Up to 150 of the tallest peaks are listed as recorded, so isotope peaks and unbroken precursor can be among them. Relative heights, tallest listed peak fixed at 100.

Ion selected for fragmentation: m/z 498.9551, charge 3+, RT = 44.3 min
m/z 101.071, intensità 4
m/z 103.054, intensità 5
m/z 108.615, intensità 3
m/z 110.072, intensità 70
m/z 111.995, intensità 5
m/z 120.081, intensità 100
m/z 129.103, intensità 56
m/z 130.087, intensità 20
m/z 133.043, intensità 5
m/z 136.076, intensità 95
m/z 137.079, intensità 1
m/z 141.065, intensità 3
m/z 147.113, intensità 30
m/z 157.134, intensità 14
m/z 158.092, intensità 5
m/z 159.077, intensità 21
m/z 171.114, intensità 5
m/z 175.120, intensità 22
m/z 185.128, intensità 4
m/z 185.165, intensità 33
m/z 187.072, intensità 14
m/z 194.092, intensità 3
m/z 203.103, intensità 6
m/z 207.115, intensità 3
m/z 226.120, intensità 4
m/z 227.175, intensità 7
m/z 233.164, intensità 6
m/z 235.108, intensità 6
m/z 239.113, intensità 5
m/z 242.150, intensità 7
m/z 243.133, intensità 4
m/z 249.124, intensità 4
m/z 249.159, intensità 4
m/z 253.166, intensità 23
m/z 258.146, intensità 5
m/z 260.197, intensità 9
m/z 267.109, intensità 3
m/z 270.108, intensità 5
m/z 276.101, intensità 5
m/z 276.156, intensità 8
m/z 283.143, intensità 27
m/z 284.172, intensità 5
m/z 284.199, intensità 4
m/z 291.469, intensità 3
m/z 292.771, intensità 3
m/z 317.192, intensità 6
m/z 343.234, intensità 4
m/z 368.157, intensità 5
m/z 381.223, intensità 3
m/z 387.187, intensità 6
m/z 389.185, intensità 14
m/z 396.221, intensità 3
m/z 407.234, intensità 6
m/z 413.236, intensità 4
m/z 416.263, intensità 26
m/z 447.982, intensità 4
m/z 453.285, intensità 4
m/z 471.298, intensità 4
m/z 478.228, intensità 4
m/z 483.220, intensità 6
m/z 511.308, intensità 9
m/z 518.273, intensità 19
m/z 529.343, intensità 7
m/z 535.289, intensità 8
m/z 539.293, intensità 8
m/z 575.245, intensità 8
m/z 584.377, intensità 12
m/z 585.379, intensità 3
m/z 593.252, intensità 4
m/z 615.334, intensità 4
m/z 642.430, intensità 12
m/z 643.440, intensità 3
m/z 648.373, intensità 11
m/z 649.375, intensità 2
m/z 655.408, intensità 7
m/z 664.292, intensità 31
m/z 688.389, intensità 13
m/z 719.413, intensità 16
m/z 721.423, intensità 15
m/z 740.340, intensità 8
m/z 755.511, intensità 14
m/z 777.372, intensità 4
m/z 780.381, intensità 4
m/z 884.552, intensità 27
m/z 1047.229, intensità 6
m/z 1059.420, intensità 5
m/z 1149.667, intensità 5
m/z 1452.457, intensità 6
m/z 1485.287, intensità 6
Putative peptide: LVC[Carbamidomethyl]THEILIVAAR (prob. 99%)
Molecular formula: C66H115N19O18S | Monoisotopic mass: 1493.8388 Da | Error: +3.1 ppm | Explained intensity: 24% | Bonds covered: 8 of 12 | Measured neutral mass: 1493.843 Da | Order not shown by the fragments: L1-T4
Peak identities: imm. H at 110.07, imm. C(cam) at 133.04, y1-17 at 158.09, y1 at 175.12, a2 at 185.17, internal VAA at 242.15, y3 at 317.19, internal THE at 368.16, y4 at 416.26, y9^2+ at 511.31, y5 at 529.34, y6 at 642.43, b6 at 740.34, y7 at 755.51, y8 at 884.55

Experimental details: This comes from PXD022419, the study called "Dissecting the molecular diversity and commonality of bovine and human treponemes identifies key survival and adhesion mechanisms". Recorded for this sample: organism: Treponema pedis; material: cell pellet. Proteolysis: trypsin. MS instrument: Q Exactive.